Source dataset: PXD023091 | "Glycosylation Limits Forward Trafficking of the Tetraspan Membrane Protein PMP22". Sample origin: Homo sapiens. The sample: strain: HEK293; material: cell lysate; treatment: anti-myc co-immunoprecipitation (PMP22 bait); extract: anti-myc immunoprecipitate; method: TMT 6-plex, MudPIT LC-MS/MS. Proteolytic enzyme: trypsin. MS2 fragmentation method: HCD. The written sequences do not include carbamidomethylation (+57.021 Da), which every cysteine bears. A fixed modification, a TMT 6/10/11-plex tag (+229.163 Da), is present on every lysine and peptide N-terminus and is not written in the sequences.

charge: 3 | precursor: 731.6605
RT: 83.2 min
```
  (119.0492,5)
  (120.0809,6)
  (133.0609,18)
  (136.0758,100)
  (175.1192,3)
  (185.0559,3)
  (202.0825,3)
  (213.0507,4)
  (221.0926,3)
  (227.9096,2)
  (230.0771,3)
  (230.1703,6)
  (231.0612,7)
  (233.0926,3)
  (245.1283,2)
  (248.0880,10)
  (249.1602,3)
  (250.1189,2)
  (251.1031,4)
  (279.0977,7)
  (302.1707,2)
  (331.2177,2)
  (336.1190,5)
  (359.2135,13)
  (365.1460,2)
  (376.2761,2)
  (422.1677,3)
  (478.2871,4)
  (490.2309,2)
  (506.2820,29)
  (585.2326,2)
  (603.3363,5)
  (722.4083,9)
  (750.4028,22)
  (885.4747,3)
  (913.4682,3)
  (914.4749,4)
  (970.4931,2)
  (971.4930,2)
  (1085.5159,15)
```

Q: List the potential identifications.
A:
- EFPFYGDYGSNYLYDN: almost certain

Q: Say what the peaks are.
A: immonium Y (136.0758), b2 (506.2820), b4 (750.4028), y1 (133.0609), b7 (1085.5159), b1 (359.2135), y2 (248.0880), a4 (722.4083), int DY (279.0977), y2-NH3 (231.0612), cleaved tag (230.1703), immonium F (120.0809), int YGD (336.1190), b3 (603.3363), a2 (478.2871), int DY-CO (251.1031), int SN (202.0825), a5 (885.4747), b5 (913.4682), int YG (221.0926), int YGSN (422.1677), y2-H2O (230.0771), b6 M+1 (971.4930), b6 (970.4931), int FP (245.1283), int SNY (365.1460), a1 (331.2177)

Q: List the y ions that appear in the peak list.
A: y1 and y2.

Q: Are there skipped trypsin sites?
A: None.

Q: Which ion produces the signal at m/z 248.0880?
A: m/z 248.0880 corresponds to y2, i.e. the last 2 residues (DN), charge 1+.